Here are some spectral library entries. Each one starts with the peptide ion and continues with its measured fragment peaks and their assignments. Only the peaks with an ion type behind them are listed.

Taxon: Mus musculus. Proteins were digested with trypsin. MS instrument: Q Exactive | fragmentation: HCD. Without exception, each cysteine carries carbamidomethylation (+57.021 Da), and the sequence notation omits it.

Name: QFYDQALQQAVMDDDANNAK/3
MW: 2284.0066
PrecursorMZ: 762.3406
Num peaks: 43
200.103 10 int. QA
203.121 5 int. VM-CO
218.149 5 y2
231.114 13 int. VM
242.150 15 int. LQ
248.140 13 a2
257.124 30 int. QQ
276.134 12 b2
279.097 5 int. YD
299.170 5 int. QAV
313.186 5 int. QAL
315.131 8 int. DQA
315.165 5 y3-NH3
332.192 17 y3
370.209 9 int. LQQ
407.156 5 int. YDQ
429.208 11 y4-NH3
439.197 5 b3
446.234 19 y4
517.271 29 y5
536.215 6 b4-H2O
537.199 11 b4-NH3
554.227 10 b4
616.276 5 y17+++
632.302 21 y6
654.289 6 a5
665.259 13 b5-NH3
682.284 17 b5
735.310 27 b6-H2O
736.293 43 b6-NH3
747.322 35 y7
753.320 71 b6
845.323 9 y8-NH3
848.396 17 b7-H2O
849.380 15 b7-NH3
862.351 76 y8
866.404 28 b7
976.354 9 y9-NH3
993.388 100 y9
1092.458 49 y10
1163.493 25 y11
1176.530 11 b10-NH3
1274.533 6 y12-NH3
How sure: firm, 99%

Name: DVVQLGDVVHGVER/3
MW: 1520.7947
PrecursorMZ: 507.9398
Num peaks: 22
110.072 20 H immonium
129.102 34 int. GV-CO
157.098 4 int. GV
175.119 35 y1
187.107 100 a2
215.102 53 b2
228.133 30 int. VQ
272.124 6 int. GDV
286.141 5 int. LGD
299.159 16 y5++
348.692 4 y6++
455.741 4 y8++
460.250 32 y4
484.251 34 y9++
540.793 34 y10++
595.815 16 y11-H2O++
596.312 35 y11-NH3++
597.309 54 y5
696.381 22 y6
795.445 5 y7
967.487 24 y9
1080.567 16 y10
How sure: firm, 99%

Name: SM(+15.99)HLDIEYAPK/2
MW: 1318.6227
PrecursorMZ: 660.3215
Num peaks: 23
110.071 57 H immonium
129.102 29 y1-H2O
130.086 4 y1-NH3
136.075 20 Y immonium
147.113 20 y1
226.154 19 y2-H2O
244.165 100 y2
308.135 16 b3-CH4SO
315.202 15 y3
354.122 4 b3-H2O
372.133 15 b3
478.265 11 y4
485.220 4 b4
543.283 54 y9++
600.243 10 b5
628.318 26 prec-CH4SO++
628.822 26 prec-CH4SO++ isotope
713.320 8 b6
720.390 10 y6
835.416 26 y7
948.501 26 y8
1076.464 9 b9
1085.551 12 y9
How sure: firm, 99%

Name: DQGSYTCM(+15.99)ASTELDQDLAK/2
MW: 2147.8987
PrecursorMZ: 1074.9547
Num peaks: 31
218.150 41 y2
227.066 9 b2-NH3
244.092 66 b2
301.113 39 b3
331.233 12 y3
370.134 43 b4-H2O
371.116 8 b4-NH3
388.145 15 b4
409.119 8 int. TCM(+15.99)
446.260 25 y4
533.192 10 b5-H2O
551.201 9 b5
574.317 49 y5
634.245 12 b6-H2O
652.245 10 b6
689.346 58 y6
749.328 10 y13++
802.428 45 y7
931.461 38 y8
941.299 9 b8-H2O
1032.524 54 y9
1042.949 12 prec-CH4SO++
1119.551 100 y10
1190.580 81 y11
1273.616 12 y12-CH4SO
1337.628 46 y12
1433.656 28 y13-CH4SO
1497.657 53 y13
1534.698 29 y14-CH4SO
1598.712 69 y14
1761.773 11 y15
How sure: firm, 99%